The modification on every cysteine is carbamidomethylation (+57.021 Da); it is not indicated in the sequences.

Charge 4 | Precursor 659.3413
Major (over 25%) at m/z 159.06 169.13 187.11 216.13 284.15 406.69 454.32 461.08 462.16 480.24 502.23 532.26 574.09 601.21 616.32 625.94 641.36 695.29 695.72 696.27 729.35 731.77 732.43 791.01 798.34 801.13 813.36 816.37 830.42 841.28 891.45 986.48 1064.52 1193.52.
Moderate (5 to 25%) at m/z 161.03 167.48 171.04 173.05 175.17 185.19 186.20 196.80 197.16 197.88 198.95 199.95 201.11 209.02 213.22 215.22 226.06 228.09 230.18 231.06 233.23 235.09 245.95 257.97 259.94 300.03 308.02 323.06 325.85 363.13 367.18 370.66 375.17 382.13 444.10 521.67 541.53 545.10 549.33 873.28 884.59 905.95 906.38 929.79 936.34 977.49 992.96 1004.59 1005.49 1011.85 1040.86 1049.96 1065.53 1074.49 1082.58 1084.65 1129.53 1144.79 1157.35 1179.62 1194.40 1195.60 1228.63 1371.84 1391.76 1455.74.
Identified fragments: y4 (502.23), y5 +N (616.32), y6 +L (729.35), y7 +T (830.42), y8 +M(ox) (977.49), y9 +S (1064.52), y10 +E (1193.52), y12^2 +PV (695.29), y15^2 +LGA (816.37), b3 +GAS (216.13), b4 +F (363.13), b10 (891.45), b11 +L (1004.59), y2-H2O (228.09), y7-NH3 (813.36), b11-H2O (986.48), y9 M+1 (1065.53), y10 M+1 (1194.40)
Possible identities:
1) GASFAVEGATLLGAPVESM(ox)TLNQQVK [very strong]
Mods: oxidation on M19; Calculated monoisotopic mass: 2633.3371 Da; Error: -0.4 ppm; Share of listed intensity explained: 22%; Bond coverage: 12 of 25; Precursor neutral mass: 2633.336 Da

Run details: Derived from Arabidopsis thaliana. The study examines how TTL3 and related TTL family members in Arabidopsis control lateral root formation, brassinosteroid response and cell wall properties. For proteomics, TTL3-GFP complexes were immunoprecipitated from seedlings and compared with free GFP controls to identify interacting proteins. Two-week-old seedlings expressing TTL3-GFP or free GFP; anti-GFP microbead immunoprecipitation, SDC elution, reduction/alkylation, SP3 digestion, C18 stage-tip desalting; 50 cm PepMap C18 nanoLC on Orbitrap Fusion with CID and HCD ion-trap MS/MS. Conditions of this sample: material: seedlings (2-week-old); extract: anti-GFP immunoprecipitate. The digest was prepared with trypsin. MS used: Orbitrap Fusion. Fragment m/z values are accurate only to about 0.5.